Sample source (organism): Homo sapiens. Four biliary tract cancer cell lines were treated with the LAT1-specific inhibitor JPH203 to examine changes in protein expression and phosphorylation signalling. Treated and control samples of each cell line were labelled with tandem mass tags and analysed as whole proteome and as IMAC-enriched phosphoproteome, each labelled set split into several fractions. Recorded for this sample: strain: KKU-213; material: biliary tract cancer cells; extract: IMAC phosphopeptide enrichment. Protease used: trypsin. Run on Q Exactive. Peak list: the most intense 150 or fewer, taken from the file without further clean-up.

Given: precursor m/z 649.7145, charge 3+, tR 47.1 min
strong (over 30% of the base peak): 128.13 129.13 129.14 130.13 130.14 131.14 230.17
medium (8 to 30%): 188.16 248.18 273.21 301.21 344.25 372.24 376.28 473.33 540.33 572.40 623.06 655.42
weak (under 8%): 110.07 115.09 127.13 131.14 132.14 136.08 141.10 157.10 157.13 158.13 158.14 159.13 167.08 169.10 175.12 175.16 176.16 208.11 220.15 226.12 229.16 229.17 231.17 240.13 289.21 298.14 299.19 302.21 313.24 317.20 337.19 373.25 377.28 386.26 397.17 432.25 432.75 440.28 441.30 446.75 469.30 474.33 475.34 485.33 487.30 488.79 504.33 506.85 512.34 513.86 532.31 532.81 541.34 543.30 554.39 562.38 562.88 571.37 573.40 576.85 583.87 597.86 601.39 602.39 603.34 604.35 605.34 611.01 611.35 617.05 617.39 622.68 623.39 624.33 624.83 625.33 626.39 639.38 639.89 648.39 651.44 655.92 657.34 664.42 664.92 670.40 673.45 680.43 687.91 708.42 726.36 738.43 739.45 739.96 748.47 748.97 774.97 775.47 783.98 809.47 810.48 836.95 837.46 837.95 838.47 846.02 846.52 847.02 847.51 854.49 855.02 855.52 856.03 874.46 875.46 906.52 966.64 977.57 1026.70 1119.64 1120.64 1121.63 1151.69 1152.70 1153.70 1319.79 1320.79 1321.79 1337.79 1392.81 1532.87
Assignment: [TMT6plex]-AAPAPAEK[TMT6plex]T[Phospho]PVK[TMT6plex]
Assignment confidence: 99%
Lower-ranked matches: n/a
Mods: a TMT 6/10/11-plex tag on the N-terminus, a TMT 6/10/11-plex tag on K8, phosphorylation on T9 and a TMT 6/10/11-plex tag on K12; Error: +0.3 ppm; Explained intensity: 74%; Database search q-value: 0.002; Organism: Homo sapiens; Precursor neutral mass: 1946.122 Da; Termini: one end was not made by the enzyme; Order not fixed by the main ion series: P5-A6
Identified fragments:
376.28,y1
475.34,y2
572.40,y3
301.21,b1
372.24,b2
469.30,b3
540.33,b4
708.42,b6
837.46,b7
597.86,b8++
554.39,y3-H2O
506.85,y5-H3PO4++
571.37,y6-H3PO4++
655.42,y8-H3PO4++
774.97,y11-H3PO4++
639.38,b9-H3PO4++
687.91,b10-H3PO4++
273.21,a1
344.25,a2
441.30,a3
512.34,a4
680.43,a6
809.47,a7
617.05,precursor-H3PO4+++
240.13,int. APA
298.14,int. PAE
337.19,int. APAP
230.17,tag ion
127.13,reporter
128.13,reporter
129.13,reporter
129.14,reporter
130.13,reporter
130.14,reporter
131.14,reporter
131.14,reporter
132.14,reporter isotope
231.17,tag ion isotope
302.21,b1 isotope
373.25,b2 isotope
377.28,y1 isotope
541.34,b4 isotope
573.40,y3 isotope
617.39,precursor-H3PO4+++ isotope
639.89,b9-H3PO4++ isotope
655.92,y8-H3PO4++ isotope
775.47,y11-H3PO4++ isotope
810.48,a7 isotope
838.47,b7 isotope